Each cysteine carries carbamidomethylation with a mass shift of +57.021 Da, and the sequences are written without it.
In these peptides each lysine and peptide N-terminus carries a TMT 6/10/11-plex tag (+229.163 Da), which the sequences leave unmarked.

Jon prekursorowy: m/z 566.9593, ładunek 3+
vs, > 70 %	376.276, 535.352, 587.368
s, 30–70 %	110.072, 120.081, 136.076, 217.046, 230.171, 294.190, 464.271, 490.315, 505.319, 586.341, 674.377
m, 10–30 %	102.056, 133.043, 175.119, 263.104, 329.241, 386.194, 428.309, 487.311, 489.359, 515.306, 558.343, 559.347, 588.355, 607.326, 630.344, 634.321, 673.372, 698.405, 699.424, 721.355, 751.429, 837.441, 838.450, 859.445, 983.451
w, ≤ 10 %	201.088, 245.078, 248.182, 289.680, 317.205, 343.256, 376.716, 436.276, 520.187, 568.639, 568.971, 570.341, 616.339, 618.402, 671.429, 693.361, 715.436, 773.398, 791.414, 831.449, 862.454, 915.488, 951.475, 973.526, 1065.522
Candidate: SFPCFDEPNK
Match probability: 0.99
Molecular formula: C71[13C]8H117N15[15N]2O22S
Monoisotopic mass: 1697.8489 Da
Precursor error: +4.2 ppm
Share of listed intensity explained: 40%
Bond coverage: 8 of 9
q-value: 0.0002
Neutral mass: 1697.856 Da
Fragment ions: 102.056 = immonium E, 120.081 = immonium F, 133.043 = immonium C(cam), 230.171 = tag ion, 294.190 = y3++, 317.205 = b1, 376.276 = y1, 436.276 = a2, 464.271 = b2, 490.315 = y2, 520.187 = int(PCFD), 570.341 = y3-NH3, 587.368 = y3, 693.361 = a4, 698.405 = y4-H2O, 721.355 = b4, 831.449 = y5, 983.451 = b6

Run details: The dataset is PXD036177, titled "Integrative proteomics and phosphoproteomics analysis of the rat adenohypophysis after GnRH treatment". The sample was prepared from Rattus norvegicus. Experimental condition: material: adenohypophysis; multiplexed conditions: negative control and GnRH (gonadorelin) treated. Proteins were digested with trypsin. MS instrument: Q Exactive HF | fragmentation: HCD.